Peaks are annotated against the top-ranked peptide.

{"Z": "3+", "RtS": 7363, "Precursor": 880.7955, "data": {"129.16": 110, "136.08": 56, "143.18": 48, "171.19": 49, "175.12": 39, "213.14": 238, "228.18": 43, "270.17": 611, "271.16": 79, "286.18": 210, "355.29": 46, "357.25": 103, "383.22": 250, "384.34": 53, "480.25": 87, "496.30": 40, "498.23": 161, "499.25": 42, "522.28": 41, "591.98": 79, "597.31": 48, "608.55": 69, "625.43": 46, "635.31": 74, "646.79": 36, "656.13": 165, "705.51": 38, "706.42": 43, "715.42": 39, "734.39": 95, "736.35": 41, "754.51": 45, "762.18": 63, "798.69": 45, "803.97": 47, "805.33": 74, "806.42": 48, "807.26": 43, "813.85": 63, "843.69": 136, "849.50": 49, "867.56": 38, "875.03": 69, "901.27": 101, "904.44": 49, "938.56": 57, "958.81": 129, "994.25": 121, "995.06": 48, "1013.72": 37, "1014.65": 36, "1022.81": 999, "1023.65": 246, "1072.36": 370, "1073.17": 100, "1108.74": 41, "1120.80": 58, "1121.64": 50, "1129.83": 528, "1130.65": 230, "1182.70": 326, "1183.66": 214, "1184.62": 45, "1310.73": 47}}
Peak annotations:
y1 175.12
y4 496.30
y5 625.43
y6 754.51
y7 867.56
y8 938.56
y10 1182.70
y10^2 591.98
y11 1310.73
y11^2 656.13
y12^2 705.51
y13^2 762.18
y14^2 843.69
y15^2 901.27
y16^2 958.81
y17^2 994.25
y18^2 1022.81
y19^2 1072.36
b2 213.14
b3 270.17
b5 498.23
b6 597.31
y2-18 228.18
y6-18 736.35
y7-18 849.50
b5-18 480.25
a4 355.29
y3 or b4 383.22
y20^2 or b21^2 1129.83
Y immonium 136.08
b5 isotope 499.25
y10 isotope 1183.66
Proposed peptide: (+27.99)-IAGLDVGADDYLVKPFALEELHAR
Certainty: fairly confident, 85%
Elemental formula: C120H186N30O37
Precursor mass error: +2.0 ppm
Share of listed intensity explained: 69%
Bonds covered: 18 of 23
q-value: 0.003

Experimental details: Proteins were cut into peptides with trypsin. How were the spectra acquired? On Orbitrap Fusion, using HCD. Low-resolution MS/MS; allow 0.5 m/z on fragment masses.